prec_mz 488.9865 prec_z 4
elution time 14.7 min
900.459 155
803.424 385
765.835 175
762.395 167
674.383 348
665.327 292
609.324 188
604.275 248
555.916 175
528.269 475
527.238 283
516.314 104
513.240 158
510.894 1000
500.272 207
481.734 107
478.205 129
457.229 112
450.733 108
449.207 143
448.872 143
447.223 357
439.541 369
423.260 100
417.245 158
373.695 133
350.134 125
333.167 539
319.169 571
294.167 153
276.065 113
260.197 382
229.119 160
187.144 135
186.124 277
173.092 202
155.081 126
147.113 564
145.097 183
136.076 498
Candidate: RHYAHIDC[+57.0215]PGHADYIK [almost certain, 99%]
Mods: carbamidomethylation on C8; Calculated monoisotopic mass: 1951.9111 Da; Precursor mass error: +2.9 ppm; Neutral mass: 1951.917 Da
Fragment matches: 510.894 b13³⁺; 147.113 y1; 333.167 b5²⁺; 136.076 imm. Y; 528.269 b4; 260.197 y2; 447.223 b7²⁺; 665.327 b5; 527.238 b8²⁺; 604.275 b10²⁺; 500.272 a4; 609.324 y5; 765.835 b13²⁺; 229.119 b3²⁺; 900.459 y8; 294.167 b2; 449.207 b11³⁺ iso1; 448.872 b11³⁺; 373.695 y6²⁺; 478.205 int. PGHAD; 155.081 int. PG; 350.134 int. ADY; 276.065 int. DC[+57.0215]; 457.229 b3; 450.733 y8²⁺; 423.260 y3

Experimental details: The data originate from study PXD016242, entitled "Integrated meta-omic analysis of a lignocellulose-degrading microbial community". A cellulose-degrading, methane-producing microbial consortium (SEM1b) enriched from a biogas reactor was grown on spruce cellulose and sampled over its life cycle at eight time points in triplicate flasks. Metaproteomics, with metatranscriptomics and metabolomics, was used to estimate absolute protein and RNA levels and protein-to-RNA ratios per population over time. The sample: organism: SEM1b microbial consortium (Ruminiclostridium thermocellum, Coprothermobacter proteolyticus, Methanothermobacter thermautotrophicus and others); material: cells from culture; medium: spruce cellulose medium; time: 23 h. Cleaved with trypsin. The mass spectrometer used was Q Exactive, with HCD as the fragmentation method.